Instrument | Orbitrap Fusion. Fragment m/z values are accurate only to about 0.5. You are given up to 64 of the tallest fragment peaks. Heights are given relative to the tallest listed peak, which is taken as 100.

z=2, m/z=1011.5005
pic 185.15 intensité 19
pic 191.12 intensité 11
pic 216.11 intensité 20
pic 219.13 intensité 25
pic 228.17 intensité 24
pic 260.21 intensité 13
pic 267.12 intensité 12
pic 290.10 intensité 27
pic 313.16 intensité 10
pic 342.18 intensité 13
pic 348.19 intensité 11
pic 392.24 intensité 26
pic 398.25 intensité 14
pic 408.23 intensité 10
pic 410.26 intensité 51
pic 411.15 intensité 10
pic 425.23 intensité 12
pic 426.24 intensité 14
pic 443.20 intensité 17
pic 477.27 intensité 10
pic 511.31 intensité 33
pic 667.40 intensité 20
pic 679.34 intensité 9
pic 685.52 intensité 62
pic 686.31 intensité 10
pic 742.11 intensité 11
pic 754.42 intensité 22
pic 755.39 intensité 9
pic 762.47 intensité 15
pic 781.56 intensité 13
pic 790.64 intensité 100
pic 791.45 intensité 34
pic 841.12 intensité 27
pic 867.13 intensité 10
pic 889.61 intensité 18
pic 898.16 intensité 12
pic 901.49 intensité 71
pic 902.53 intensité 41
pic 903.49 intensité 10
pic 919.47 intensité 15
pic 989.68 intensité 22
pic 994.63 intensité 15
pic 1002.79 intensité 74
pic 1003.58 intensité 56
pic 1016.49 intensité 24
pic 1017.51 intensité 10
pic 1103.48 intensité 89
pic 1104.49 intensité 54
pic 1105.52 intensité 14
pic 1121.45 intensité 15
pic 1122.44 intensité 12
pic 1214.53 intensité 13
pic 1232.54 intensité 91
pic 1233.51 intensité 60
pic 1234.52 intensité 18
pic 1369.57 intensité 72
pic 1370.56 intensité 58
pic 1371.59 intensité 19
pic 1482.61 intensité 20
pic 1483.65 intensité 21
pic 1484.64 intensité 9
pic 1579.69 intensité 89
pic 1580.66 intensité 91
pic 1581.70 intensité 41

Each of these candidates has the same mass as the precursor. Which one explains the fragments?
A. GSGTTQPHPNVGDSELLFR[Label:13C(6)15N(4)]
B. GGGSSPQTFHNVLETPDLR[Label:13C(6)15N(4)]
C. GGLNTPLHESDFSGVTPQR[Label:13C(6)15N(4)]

C, that is, GGLNTPLHESDFSGVTPQR[Label:13C(6)15N(4)].

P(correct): 0.99
Identified fragments: 185.15 y1; 228.17 b3; 313.16 y2; 342.18 b4; 392.24 y3-H2O; 410.26 y3; 411.15 y3 isotope; 425.23 b5-H2O; 426.24 b5-NH3; 443.20 b5; 511.31 y4; 667.40 y6; 685.52 y12++; 742.11 y13++; 754.42 y7; 755.39 y7 isotope; 762.47 a8; 781.56 y14-H2O++; 790.64 y14++; 841.12 y15++; 898.16 y16++; 901.49 y8; 902.53 y8 isotope; 919.47 b9; 1002.79 prec-H2O++; 1016.49 y9; 1017.51 y9 isotope; 1103.48 y10; 1104.49 y10 isotope; 1121.45 b11; 1122.44 b11 isotope; 1214.53 y11-H2O; 1232.54 y11; 1233.51 y11 isotope; 1369.57 y12; 1370.56 y12 isotope; 1482.61 y13; 1579.69 y14; 1580.66 y14 isotope